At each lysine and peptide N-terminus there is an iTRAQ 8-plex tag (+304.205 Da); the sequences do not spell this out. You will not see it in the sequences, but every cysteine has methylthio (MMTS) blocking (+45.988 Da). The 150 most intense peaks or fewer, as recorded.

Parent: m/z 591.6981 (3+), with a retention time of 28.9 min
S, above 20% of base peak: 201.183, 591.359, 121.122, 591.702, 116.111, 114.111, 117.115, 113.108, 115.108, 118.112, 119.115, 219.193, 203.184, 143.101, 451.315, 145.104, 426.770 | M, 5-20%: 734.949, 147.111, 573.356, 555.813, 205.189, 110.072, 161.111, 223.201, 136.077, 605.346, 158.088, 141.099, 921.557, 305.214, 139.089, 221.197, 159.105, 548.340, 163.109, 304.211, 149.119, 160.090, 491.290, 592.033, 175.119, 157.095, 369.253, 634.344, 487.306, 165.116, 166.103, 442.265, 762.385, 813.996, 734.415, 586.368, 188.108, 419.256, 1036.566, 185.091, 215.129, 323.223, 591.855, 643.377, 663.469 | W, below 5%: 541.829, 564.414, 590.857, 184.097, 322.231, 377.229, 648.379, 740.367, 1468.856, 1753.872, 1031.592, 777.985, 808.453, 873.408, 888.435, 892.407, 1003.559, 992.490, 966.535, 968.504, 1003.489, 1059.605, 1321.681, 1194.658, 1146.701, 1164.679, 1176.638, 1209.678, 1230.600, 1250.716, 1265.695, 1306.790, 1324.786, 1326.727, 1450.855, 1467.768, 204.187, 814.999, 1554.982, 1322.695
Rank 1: KDEEVLK
P(correct): 98%
Other contenders: none close
PTMs: only the fixed ones; Chemical formula: C58[13C]21H137N18[15N]3O23; Backbone bonds with an ion: 6 of 6; Precursor neutral mass: 1772.072 Da; Order not fixed by the main ion series: none
Matched peaks:
reporter ion: 113.108
reporter ion: 114.111
reporter ion: 115.108
reporter ion: 116.111
reporter ion: 117.115
reporter ion: 118.112
reporter ion: 119.115
reporter ion: 121.122
b1^2: 369.253
b2^2: 426.770
y1: 451.315
b3^2: 491.290
b4^2: 555.813
b5^2: 605.346
y3: 663.469
y5: 921.557
y6: 1036.566
b5: 1209.678

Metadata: organism=Homo sapiens. The digestion used trypsin. Spectrometer: TripleTOF 5600.